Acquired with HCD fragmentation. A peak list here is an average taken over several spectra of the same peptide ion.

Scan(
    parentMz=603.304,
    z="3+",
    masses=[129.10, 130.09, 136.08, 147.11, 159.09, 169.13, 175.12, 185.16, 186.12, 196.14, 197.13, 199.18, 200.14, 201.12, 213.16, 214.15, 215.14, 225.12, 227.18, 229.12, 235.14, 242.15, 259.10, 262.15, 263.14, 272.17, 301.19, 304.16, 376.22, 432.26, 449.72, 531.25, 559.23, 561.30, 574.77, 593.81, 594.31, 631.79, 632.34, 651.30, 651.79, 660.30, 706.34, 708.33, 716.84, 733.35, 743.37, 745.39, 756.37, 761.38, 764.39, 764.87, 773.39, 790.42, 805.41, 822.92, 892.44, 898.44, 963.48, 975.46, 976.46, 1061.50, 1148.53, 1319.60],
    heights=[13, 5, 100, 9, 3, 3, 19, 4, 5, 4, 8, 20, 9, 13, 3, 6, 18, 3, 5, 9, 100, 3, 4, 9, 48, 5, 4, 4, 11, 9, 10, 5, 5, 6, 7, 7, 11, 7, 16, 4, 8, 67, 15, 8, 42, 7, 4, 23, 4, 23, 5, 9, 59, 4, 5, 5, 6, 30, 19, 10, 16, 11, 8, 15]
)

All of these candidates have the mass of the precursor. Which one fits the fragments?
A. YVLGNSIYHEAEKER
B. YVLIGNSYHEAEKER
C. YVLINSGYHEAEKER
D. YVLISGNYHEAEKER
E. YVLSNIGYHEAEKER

It's B: YVLIGNSYHEAEKER. Series b and y, matched ions: 15 for A, 20 for B, 17 for C, 17 for D and 15 for E.

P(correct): 0.99
Peak identities:
136.08: imm Y
175.12: y1
185.16: int(VL-CO)
199.18: int(LI-CO)
213.16: int(VL)
227.18: int(LI)
235.14: a2
259.10: int(GNS)
263.14: b2
304.16: y2
376.22: b3
432.26: y3
449.72: y7++
531.25: y8++
561.30: y4
574.77: y9++
631.79: y10++
632.34: y5
651.30: y11-H2O++
651.79: y11-NH3++
660.30: y11++
708.33: y12-NH3++
716.84: y12++
743.37: y6-H2O
761.38: y6
764.39: y13-H2O++
764.87: y13-NH3++
773.39: y13++
822.92: y14++
898.44: y7
1061.50: y8
1148.53: y9
1319.60: y11